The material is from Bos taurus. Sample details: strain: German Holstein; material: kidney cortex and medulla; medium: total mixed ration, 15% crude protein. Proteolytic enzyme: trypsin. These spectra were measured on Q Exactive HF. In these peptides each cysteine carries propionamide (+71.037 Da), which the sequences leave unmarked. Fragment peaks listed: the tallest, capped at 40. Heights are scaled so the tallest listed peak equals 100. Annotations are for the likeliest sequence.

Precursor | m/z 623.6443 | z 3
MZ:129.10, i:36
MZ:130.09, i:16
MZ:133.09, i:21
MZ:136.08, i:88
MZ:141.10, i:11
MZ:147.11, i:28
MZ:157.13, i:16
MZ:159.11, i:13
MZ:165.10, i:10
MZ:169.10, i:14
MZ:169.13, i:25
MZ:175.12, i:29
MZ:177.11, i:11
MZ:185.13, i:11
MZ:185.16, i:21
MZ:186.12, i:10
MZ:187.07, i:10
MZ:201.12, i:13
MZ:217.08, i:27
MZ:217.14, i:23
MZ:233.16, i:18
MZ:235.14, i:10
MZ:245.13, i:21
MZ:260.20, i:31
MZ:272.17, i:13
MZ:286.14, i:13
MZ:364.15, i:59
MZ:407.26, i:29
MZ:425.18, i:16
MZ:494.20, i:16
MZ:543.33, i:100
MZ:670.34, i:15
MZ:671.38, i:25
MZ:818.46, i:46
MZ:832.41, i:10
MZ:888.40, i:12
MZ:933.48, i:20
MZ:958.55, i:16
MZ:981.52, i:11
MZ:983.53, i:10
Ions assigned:
- y1+ +R, 175.12
- y5+, 543.33
- y5++, 272.17
- y6+ +Q, 671.38
- y7+ +F, 818.46
- y8+ +Y, 981.52
- y11++ +EQT, 670.34
- b2+ +LM, 245.13
- b8+, 888.40
- a2+, 217.14
- internal PA-CO, 141.10
- internal AI-CO, 157.13
- internal PA, 169.10
- internal AI, 185.13
- internal DA, 187.07
- internal IS, 201.12
- internal VDA, 286.14
- Imm-Y, 136.08
Candidate: LMVDAEQTYFQPAISR (prob. 0.90)
PTMs: none | Molecular formula: C83H129N21O26S | Bonds covered: 7 of 15 | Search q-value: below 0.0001 | Protein match: Proline dehydrogenase 1, mitochondrial (PRODH, Q148G5) | Measured neutral mass: 1867.911 Da | Stretches of unproven order: L1-M2, V3-A5, E6-T8, P12-S15